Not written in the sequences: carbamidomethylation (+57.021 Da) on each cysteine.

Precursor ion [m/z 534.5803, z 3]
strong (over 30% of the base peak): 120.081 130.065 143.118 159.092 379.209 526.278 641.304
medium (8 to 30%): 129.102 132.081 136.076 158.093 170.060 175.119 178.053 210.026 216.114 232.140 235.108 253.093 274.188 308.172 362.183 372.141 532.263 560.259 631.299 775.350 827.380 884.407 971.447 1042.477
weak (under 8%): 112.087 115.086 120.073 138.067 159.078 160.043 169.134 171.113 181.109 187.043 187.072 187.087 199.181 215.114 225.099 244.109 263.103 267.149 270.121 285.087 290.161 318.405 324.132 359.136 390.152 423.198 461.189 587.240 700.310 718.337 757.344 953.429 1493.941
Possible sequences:
#1 GLHDHASGWDFFGR, probability 99%
Calculated mass: 1600.7171 Da
Bond coverage: 12 of 13
From protein: Uncharacterized protein (LtaPh_2205300, A0A640KGD8)
Neutral mass: 1600.719 Da
Residues the ladder does not order: G1-L2
Peak labels:
- 175.119: y_1 +R
- 232.140: y_2 +G
- 379.209: y_3 +F
- 526.278: y_4 +F
- 641.304: y_5 +D
- 827.380: y_6 +W
- 884.407: y_7 +G
- 971.447: y_8 +S
- 1042.477: y_9 +A
- 171.113: b_2 +GL
- 308.172: b_3 +H
- 423.198: b_4 +D
- 560.259: b_5 +H
- 631.299: b_6 +A
- 775.350: b_8 +SG
- 158.093: y_1-NH3
- 215.114: y_2-NH3
- 362.183: y_3-NH3
- 953.429: y_8-H2O
- 290.161: b_3-H2O
- 700.310: b_7-H2O
- 757.344: b_8-H2O
- 143.118: a_2
- 532.263: a_5
- 159.078: internal AS
- 216.114: internal GW-CO
- 225.099: internal HD-CO
- 235.108: internal DF-CO
- 244.109: internal GW
- 253.093: internal HD
- 263.103: internal DF
- 324.132: internal DHA
- 359.136: internal GWD
- 390.152: internal HDH
- 461.189: internal HDHA
- 112.087: imm. R-NH3
- 120.081: imm. F
- 159.092: imm. W

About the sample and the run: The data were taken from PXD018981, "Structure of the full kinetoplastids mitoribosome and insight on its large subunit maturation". Species in the dataset: Leishmania tarentolae and Trypanosoma cruzi cruzi. enzyme=trypsin. Mass spectrometer: Q Exactive. Fragmentation method: HCD.